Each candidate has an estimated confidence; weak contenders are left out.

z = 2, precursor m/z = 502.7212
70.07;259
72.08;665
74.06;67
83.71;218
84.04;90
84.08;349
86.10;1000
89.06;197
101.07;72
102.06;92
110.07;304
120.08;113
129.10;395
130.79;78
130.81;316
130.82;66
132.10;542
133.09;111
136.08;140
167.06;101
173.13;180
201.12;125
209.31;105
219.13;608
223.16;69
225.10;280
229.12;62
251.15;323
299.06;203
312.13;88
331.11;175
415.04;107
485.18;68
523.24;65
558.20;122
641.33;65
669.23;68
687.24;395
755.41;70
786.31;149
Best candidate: SHSMDEVSL, firm
Chemical formula: C40H65N11O17S
Calculated monoisotopic mass: 1003.4281 Da
Mass error: -0.2 ppm
Share of listed intensity explained: 54%
Cleavages seen: 6 of 8
Protein match: Spermine oxidase (SMOX, Q9NWM0)
Taxon: Homo sapiens
Annotated peaks: 72.08 imm V; 84.04 imm E-H2O; 86.10 imm L/I; 102.06 imm E; 110.07 imm H; 132.10 y1; 201.12 y2-H2O; 219.13 y2; 225.10 b2; 229.12 int EV; 312.13 b3; 558.20 b5; 669.23 b6-H2O; 687.24 b6; 786.31 b7

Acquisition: Sampled organism(s): Homo sapiens. About 98 million thawed leukemic blasts were snap-frozen. MHC class I peptides were immunopurified and analysed by label-free LC-MS/MS on a Q Exactive HF, mostly in two technical replicates per sample. Conditions of this sample: material: leukemic blasts; clinical group: acute myeloid leukemia; extract: MHC class I peptides. No protease step here; the peptides were measured undigested. The mass spectrometer used for acquisition was Q Exactive HF.